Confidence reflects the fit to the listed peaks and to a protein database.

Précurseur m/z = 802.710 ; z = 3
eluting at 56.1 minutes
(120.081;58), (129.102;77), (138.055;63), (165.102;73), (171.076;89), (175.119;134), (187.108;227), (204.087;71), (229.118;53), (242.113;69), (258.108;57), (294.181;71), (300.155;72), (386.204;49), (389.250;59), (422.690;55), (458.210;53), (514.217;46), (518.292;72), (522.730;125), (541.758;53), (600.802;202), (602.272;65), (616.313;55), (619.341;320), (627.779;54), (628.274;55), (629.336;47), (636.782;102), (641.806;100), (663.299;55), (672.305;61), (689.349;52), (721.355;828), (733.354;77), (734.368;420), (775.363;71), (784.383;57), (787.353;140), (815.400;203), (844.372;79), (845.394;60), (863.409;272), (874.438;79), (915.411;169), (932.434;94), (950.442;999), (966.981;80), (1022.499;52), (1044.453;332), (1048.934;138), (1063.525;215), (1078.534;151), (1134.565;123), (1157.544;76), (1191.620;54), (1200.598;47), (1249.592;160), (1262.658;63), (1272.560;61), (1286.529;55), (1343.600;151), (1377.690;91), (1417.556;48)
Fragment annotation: 175.119 (y1); 229.118 (int IN[+0.9840]); 258.108 (int GAE); 300.155 (int IN[+0.9840]A); 389.250 (y3); 422.690 (b8^2); 458.210 (b9^2); 514.217 (b10-NH3^2); 518.292 (y4); 522.730 (b10^2); 602.272 (b5); 619.341 (y5); 627.779 (b12-H2O^2); 628.274 (b12-NH3^2); 636.782 (b12^2); 663.299 (b13-H2O^2); 672.305 (b13^2); 734.368 (y6); 787.353 (b7); 844.372 (b8); 845.394 (y7-H2O); 863.409 (y7); 915.411 (b9); 932.434 (y8-H2O); 950.442 (y8); 1044.453 (b10); 1063.525 (y9); 1134.565 (y10); 1157.544 (b11); 1249.592 (y11); 1272.560 (b12); 1343.600 (b13)
First choice: KGC[+57.0215]QQGQGAEIN[+0.9840]AISEN[+0.9840]TETLR
Chance of being right: 0.99
Other possibilities: none
PTMs: carbamidomethylation on C3, deamidation on N12 and deamidation on N17; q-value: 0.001; Species: Homo sapiens; Observed mass: 2405.108 Da; Residues whose order the peaks leave open: K1-Q5, G6-Q7, T20-L21

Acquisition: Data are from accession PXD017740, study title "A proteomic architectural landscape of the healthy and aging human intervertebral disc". The sample comes from Homo sapiens. Experimental condition: material: intervertebral disc; extract: 4M guanidine hydrochloride extract, tryptic peptides; fraction: high pH reversed-phase fraction 2. Proteolysis: trypsin. How were the spectra acquired? On Orbitrap Fusion Lumos, using HCD.